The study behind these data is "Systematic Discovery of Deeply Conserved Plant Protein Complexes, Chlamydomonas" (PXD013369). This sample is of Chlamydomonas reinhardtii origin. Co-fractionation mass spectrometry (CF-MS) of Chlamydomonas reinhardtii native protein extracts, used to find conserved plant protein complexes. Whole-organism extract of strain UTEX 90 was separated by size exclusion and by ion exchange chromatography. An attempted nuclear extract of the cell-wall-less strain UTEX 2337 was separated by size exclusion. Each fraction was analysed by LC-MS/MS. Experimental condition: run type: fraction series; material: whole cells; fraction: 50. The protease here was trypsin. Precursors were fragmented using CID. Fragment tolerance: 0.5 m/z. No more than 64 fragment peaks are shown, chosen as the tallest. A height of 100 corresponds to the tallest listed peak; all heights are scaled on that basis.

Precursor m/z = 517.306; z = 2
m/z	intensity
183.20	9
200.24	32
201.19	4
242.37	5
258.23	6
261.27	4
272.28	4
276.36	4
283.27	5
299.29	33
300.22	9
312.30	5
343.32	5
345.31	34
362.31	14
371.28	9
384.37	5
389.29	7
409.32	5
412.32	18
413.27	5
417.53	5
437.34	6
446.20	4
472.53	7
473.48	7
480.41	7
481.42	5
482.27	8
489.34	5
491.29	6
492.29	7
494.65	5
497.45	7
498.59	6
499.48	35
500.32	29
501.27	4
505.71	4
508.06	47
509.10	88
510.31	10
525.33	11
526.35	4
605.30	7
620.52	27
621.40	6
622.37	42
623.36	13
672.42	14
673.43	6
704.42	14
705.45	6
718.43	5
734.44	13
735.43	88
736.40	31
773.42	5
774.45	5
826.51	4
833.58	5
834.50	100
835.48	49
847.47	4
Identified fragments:
261.27 y2 +NK
362.31 y3 +T
622.37 y5 +LF
735.43 y6 +L
834.50 y7 +V
482.27 y8^2 +Q
200.24 b2 +AQ
299.29 b3 +V
412.32 b4 +L
525.33 b5 +L
672.42 b6 +F
773.42 b7 +T
491.29 y4-H2O
492.29 y4-NH3
605.30 y5-NH3
718.43 y6-NH3
183.20 b2-NH3
508.06 prec-H2O^2
413.27 b4 13C
526.35 b5 13C
623.36 y5 13C
673.43 b6 13C
736.40 y6 13C
835.48 y7 13C
Call: AQVLLFTNK (near certain, 99%)
Modified residues: none; Formula: C48H80N12O13; Monoisotopic mass: 1032.5968 Da; Backbone bonds with an ion: 7 of 8; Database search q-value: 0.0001; Protein: protein disulfide-isomerase (CHLRE_07g326600v5, A0A2K3DJK2); Organism: Chlamydomonas reinhardtii; Measured neutral mass: 1032.597 Da; Residues the ladder does not order: N8-K9